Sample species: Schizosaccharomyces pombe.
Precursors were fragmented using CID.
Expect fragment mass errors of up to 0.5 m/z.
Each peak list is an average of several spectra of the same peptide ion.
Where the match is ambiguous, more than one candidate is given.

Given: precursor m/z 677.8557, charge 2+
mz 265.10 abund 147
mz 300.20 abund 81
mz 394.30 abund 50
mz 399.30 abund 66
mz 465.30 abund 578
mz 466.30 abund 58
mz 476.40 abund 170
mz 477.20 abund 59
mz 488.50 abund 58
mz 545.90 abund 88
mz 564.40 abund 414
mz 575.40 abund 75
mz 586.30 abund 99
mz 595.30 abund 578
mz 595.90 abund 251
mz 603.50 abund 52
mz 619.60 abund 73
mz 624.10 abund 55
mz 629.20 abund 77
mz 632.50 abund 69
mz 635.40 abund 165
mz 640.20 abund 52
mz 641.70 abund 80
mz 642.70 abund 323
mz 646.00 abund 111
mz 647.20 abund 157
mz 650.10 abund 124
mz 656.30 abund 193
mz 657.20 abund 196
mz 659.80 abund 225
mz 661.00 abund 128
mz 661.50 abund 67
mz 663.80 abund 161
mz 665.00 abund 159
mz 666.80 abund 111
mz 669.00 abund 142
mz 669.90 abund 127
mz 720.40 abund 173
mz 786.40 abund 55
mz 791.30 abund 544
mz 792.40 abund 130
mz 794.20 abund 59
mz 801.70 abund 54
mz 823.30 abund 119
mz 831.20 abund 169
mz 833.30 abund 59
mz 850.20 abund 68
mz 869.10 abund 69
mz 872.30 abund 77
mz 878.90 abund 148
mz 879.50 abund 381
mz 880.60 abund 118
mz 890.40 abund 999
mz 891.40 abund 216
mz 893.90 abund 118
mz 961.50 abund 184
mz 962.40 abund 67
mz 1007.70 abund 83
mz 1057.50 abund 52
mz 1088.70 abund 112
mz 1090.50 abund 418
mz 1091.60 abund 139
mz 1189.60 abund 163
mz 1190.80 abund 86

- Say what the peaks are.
  890.40: b8; 465.30: y4; 791.30: b7; 1090.50: b10; 564.40: y5; 879.50: y8; 891.40: b8 iso1; 961.50: b9; 720.40: b6; 476.40: b4; 635.40: y6; 1189.60: b11; 265.10: y2; 669.00: precursor-H2O 2+; 1091.60: b10 iso1; 792.40: b7 iso1; 880.60: y8 iso1; 1007.70: y9; 962.40: b9 iso1; 477.20: b4 iso1; 466.30: y4 iso1; 394.30: y3

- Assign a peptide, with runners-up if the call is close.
  FLSQPFAVAEVF
Conf.: firm